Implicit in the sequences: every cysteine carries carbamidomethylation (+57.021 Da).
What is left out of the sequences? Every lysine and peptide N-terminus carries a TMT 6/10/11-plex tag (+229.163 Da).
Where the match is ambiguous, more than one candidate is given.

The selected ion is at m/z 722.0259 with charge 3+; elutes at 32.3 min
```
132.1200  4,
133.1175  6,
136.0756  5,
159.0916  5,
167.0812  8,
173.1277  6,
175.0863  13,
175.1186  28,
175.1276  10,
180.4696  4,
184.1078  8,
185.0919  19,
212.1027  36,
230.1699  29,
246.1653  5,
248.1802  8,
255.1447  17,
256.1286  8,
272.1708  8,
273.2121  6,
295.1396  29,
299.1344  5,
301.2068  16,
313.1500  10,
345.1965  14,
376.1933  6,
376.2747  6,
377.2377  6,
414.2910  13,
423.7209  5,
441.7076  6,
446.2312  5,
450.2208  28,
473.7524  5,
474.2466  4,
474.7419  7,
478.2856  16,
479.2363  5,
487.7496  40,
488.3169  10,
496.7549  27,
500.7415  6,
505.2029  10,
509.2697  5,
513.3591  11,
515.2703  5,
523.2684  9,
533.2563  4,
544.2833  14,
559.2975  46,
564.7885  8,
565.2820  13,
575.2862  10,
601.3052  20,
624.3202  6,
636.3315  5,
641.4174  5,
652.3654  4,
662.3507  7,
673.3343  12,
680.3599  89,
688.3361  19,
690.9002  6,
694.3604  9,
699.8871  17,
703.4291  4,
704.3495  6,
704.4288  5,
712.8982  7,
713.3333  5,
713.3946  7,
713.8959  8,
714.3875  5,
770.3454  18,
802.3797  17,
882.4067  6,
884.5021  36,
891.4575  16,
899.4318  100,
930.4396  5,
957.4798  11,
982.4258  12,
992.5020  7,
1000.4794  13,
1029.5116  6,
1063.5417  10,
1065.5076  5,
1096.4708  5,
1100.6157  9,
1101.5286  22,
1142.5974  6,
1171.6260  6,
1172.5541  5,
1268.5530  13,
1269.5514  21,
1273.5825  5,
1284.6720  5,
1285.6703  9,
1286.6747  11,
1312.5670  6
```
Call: FTW(+15.99)PNTATTPNSGPAGGSR, 90%
Chemical formula: C91[13C]4H143N26[15N]O31 | Calculated mass: 2163.0548 Da | Bond coverage: 14 of 18 | Order not fixed by the main ion series: P4-N5, P14-A15, G16-S18
Peak annotations:
y1: 175.1186
y4: 376.1933
y6: 544.2833
y7: 601.3052
y8: 688.3361
y9: 802.3797
y10: 899.4318
y10++: 450.2208
y11: 1000.4794
y11++: 500.7415
y12: 1101.5286
y13: 1172.5541
b1: 377.2377
b2: 478.2856
b3: 680.3599
b5: 891.4575
b6: 992.5020
b7: 1063.5417
y10-NH3: 882.4067
y10-NH3++: 441.7076
b3-H2O: 662.3507
a3: 652.3654
internal PNT-H2O: 295.1396
internal PNS: 299.1344
internal PNT: 313.1500
immonium W: 159.0916
tag ion: 230.1699

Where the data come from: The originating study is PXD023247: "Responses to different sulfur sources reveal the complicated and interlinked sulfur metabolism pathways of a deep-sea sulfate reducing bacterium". The sample material stems from Oceanidesulfovibrio marinus. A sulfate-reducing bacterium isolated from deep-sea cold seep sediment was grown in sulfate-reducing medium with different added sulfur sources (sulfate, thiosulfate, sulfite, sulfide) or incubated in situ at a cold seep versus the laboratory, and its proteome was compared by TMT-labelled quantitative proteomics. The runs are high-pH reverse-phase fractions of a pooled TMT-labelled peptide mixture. Sample details: run type: fraction series; strain: CS1; material: cells. The protease here was trypsin. Peptides were fragmented with HCD and the spectra were recorded on Q Exactive Plus.